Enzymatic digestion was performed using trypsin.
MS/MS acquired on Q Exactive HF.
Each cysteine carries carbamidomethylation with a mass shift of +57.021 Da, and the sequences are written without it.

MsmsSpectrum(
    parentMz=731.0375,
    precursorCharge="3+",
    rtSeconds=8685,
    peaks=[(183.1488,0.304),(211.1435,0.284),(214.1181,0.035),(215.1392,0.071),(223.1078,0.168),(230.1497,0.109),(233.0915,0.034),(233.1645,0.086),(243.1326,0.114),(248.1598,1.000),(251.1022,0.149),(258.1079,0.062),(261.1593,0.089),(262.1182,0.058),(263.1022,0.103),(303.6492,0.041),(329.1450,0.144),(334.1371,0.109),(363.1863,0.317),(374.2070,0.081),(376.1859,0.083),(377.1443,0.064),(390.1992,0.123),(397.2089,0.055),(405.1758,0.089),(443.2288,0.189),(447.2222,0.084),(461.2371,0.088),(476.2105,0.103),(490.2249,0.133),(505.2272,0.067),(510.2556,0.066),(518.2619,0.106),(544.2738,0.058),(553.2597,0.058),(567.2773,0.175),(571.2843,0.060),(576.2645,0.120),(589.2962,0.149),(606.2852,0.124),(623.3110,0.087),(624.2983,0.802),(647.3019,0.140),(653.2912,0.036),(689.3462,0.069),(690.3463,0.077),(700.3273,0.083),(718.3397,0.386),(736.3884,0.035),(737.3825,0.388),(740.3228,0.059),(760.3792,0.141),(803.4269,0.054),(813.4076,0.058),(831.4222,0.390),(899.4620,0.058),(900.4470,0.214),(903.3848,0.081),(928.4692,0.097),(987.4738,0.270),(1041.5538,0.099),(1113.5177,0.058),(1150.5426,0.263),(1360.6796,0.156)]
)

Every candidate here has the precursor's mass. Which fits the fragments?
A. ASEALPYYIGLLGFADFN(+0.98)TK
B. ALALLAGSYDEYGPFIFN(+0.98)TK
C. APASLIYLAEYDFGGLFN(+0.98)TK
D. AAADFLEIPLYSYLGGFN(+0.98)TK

Pick D, AAADFLEIPLYSYLGGFN(+0.98)TK.

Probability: 99%
Fragment ions: 248.1598 = y2, 363.1863 = y3, 510.2556 = y4, 567.2773 = y5, 624.2983 = y6, 737.3825 = y7, 900.4470 = y8, 987.4738 = y9, 1150.5426 = y10, 1360.6796 = y12, 214.1181 = b3, 329.1450 = b4, 476.2105 = b5, 589.2962 = b6, 718.3397 = b7, 831.4222 = b8, 928.4692 = b9, 1041.5538 = b10, 230.1497 = y2-H2O, 606.2852 = y6-H2O, 303.6492 = y6-H2O(2+), 623.3110 = y11-H2O(2+), 571.2843 = b6-H2O, 700.3273 = b7-H2O, 813.4076 = b8-H2O, 690.3463 = a7, 803.4269 = a8, 183.1488 = internal IP-CO, 211.1435 = internal IP, 215.1392 = internal LE-CO, 223.1078 = internal YS-CO, 233.0915 = internal YS-H2O, 233.1645 = internal FL-CO, 243.1326 = internal LE, 251.1022 = internal YS, 258.1079 = internal AAD, 261.1593 = internal FL, 262.1182 = internal GGF, 263.1022 = internal DF, 334.1371 = internal ADF, 374.2070 = internal PLY, 376.1859 = internal DFL, 377.1443 = internal GGFN(+0.98), 390.1992 = internal FLE, 405.1758 = internal AADF, 447.2222 = internal ADFL, 461.2371 = internal PLYS, 505.2272 = internal DFLE